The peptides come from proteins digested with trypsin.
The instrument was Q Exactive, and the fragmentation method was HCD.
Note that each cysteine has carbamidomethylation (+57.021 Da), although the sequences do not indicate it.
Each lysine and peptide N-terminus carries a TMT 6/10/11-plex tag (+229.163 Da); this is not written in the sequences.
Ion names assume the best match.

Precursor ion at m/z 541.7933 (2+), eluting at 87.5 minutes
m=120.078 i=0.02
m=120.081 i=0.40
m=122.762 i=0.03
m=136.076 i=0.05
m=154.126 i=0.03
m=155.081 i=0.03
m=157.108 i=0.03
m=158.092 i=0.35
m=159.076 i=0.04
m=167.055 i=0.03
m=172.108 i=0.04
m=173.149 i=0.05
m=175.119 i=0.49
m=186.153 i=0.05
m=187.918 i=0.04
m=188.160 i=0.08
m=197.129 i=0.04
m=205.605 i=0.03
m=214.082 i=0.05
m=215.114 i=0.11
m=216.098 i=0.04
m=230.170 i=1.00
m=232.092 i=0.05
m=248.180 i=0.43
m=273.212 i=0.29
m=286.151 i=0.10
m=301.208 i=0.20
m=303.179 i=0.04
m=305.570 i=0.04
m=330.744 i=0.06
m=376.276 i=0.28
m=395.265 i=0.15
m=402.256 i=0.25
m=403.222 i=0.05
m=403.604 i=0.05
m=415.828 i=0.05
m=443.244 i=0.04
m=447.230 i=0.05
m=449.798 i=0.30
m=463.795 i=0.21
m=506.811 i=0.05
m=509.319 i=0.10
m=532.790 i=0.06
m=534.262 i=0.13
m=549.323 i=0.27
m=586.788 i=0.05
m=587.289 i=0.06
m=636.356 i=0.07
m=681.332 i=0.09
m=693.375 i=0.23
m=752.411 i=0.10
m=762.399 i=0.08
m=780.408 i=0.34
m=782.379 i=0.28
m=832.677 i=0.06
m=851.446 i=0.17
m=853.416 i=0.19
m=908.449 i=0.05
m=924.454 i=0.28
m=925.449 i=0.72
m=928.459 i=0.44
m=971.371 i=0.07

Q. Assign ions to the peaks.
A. y_1+ +R at 175.119, y_3+ +AG at 303.179, y_5+ +GS at 447.230, y_6+ +S at 534.262, y_7+ +F at 681.332, y_8+ +T at 782.379, b_1+ +A at 301.208, b_2+ +T at 402.256, b_3+ +F at 549.323, b_4+ +S at 636.356, b_5+ +G at 693.375, b_6+ +S at 780.408, b_7+ +A at 851.446, y_1-H2O+ at 157.108, y_1-NH3+ at 158.092, y_2-NH3+ at 215.114, y_3-NH3+ at 286.151, b_6-H2O+ at 762.399, a_1+ at 273.212, a_6+ at 752.411, p-H2O++ at 532.790, SA internal at 159.076, SGS-H2O internal at 214.082, GSA internal at 216.098, SGS internal at 232.092, Imm-F at 120.081, cleaved tag at 230.170

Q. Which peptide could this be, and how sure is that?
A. ATFSGSAGR, almost certain

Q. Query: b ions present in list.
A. b1, b2, b3, b4, b5, b6 and b7.